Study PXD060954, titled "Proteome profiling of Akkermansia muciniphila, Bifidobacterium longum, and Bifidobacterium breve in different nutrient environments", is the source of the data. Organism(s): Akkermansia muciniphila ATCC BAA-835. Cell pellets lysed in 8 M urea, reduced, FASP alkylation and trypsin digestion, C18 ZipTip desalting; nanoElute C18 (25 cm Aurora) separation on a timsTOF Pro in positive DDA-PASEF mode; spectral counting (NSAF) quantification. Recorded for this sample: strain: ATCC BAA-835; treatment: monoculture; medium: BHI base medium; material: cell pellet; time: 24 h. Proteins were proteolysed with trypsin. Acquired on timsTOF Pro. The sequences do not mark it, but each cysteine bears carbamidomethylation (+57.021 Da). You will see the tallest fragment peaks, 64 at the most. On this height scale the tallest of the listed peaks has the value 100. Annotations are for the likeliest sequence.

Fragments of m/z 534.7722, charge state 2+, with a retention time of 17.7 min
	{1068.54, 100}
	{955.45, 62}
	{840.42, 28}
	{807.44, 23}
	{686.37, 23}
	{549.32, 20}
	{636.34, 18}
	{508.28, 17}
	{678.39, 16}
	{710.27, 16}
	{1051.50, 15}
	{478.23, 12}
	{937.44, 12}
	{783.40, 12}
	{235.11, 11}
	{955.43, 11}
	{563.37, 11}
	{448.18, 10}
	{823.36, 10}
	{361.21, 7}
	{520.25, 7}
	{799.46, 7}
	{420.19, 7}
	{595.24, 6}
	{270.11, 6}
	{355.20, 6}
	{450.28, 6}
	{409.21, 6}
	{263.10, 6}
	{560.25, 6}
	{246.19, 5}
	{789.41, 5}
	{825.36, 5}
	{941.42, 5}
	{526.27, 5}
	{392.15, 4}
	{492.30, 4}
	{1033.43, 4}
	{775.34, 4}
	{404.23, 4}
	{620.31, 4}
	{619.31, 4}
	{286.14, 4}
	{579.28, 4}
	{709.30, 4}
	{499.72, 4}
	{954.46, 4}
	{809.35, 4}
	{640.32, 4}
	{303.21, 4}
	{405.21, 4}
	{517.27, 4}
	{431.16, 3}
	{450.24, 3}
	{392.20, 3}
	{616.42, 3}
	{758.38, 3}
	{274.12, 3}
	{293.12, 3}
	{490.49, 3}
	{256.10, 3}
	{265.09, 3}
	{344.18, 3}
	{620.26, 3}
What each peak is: 286.14 b3 | 344.18 y3-NH3 | 361.21 y3 | 392.20 y6^2 | 448.18 internal N[Deamidated]GFQ | 478.23 y8^2 | 508.28 y4 | 619.31 y5-NH3 | 636.34 y5 | 783.40 y6 | 823.36 b7 | 840.42 y7 | 937.44 y8-H2O | 955.45 y8 | 1068.54 precursor
Best match: IN[Deamidated]GFQFDVK (prob. 0.99)
Modified residues: deamidation on N2; Molecular formula: C50H73N11O15; Theoretical neutral mass: 1067.5288 Da; Share of listed intensity explained: 48%; Organism: Akkermansia muciniphila; Neutral mass: 1067.530 Da; Order taken from the database: V8-K9